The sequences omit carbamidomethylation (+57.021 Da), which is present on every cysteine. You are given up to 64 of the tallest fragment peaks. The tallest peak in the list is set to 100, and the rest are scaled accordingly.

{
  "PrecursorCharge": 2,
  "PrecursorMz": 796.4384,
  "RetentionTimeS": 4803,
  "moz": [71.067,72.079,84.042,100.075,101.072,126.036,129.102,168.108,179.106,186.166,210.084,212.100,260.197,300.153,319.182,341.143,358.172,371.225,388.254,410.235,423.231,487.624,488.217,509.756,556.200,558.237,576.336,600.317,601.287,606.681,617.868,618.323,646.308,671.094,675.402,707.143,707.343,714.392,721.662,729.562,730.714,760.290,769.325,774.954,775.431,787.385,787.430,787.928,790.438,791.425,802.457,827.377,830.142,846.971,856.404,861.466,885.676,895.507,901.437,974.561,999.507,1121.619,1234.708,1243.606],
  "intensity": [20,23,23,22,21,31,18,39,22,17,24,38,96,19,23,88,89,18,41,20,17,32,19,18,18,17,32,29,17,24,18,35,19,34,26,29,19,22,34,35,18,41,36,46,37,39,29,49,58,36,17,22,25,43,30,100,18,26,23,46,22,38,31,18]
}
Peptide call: K(carb)GELFLADVSTQLK (fairly confident, 85%)
Modified residues: carbamylation on K1
Elemental formula: C71H118N18O23
Theoretical neutral mass: 1590.8617 Da
Intensity explained: 50%
From protein: Mitochondrial outer membrane protein porin of 36 kDa (L484_021090, W9R9M3)
Location: 48-61
Order not shown by the fragments: K1-E3, S10-T11, L13-K14
Peak labels:
imm(V) 72.079
imm(Q) 101.072
y1-H2O+ 129.102
b2-NH3+ 212.100
y2+ 260.197
int(GEL) 300.153
b3-NH3+ 341.143
b3+ 358.172
y3-NH3+ 371.225
y3+ 388.254
y5+ 576.336
b5-H2O+ 600.317
b5-NH3+ 601.287
y11++ 617.868
b5+ 618.323
y6+ 675.402
b6-NH3+ 714.392
precursor-H2O++ 787.430
precursor-NH3++ 787.928
y7+ 790.438
b7+ 802.457
y8+ 861.466
y9+ 974.561
b9-NH3+ 999.507
y10+ 1121.619
y11+ 1234.708

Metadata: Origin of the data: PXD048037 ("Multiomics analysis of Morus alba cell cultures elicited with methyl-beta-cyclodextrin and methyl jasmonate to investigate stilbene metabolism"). The sample is from Morus alba. Sample details: material: suspension culture cells; extract: total protein, phenol extraction, tryptic digest. Proteins were subjected to digestion with trypsin. Note that the data were acquired on 6550 iFunnel Q-TOF LC/MS with CID fragmentation.